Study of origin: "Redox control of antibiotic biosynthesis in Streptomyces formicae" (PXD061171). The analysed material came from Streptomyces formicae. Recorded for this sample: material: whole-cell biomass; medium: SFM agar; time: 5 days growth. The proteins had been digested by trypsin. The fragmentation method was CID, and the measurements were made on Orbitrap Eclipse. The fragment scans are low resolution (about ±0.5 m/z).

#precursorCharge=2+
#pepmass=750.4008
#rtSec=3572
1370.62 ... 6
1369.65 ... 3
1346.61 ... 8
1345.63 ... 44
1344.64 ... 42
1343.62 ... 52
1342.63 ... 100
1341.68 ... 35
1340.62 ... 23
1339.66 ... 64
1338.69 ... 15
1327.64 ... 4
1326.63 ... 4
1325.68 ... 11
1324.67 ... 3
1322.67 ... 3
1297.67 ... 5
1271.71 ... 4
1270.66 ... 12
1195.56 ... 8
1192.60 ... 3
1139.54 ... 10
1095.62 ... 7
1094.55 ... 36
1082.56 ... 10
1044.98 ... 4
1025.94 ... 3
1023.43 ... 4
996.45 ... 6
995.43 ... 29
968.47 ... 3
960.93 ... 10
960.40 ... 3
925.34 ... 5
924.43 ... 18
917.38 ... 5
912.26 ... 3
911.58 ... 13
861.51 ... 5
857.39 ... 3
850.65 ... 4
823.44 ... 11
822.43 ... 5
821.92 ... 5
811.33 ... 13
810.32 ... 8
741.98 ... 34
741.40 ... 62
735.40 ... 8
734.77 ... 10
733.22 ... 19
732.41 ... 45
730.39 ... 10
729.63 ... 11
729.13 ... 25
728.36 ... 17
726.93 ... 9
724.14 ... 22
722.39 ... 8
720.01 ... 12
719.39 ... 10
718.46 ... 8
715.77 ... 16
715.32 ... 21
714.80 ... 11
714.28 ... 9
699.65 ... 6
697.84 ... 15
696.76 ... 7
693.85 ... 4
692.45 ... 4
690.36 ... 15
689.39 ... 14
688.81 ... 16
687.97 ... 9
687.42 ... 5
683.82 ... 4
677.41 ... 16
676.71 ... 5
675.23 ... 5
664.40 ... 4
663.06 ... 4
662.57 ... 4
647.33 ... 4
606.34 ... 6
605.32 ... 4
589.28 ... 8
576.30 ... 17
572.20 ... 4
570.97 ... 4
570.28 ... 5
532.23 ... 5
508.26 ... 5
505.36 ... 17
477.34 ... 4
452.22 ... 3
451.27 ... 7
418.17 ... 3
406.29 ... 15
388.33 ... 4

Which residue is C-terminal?
R, that is, arginine.

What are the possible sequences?
1. [TMTpro]-TVATAYGNGWR [firm]

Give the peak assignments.
- 406.29: b1
- 418.17: y3
- 477.34: a2
- 505.36: b2
- 532.23: y4
- 576.30: b3
- 589.28: y5
- 677.41: b4
- 735.40: y6-NH3
- 741.40: p-H2O++
- 823.44: y7
- 911.58: b6
- 924.43: y8
- 925.34: y8 iso1
- 968.47: b7
- 995.43: y9
- 996.45: y9 iso1
- 1082.56: b8
- 1094.55: y10
- 1095.62: y10 iso1
- 1139.54: b9
- 1297.67: a10
- 1325.68: b10
- 1326.63: b10 iso1

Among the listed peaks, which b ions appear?
b1, b2, b3, b4, b6, b7, b8, b9 and b10.

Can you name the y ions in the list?
y3, y4, y5, y7, y8, y9 and y10.

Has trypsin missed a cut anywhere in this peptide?
Missed sites: 0.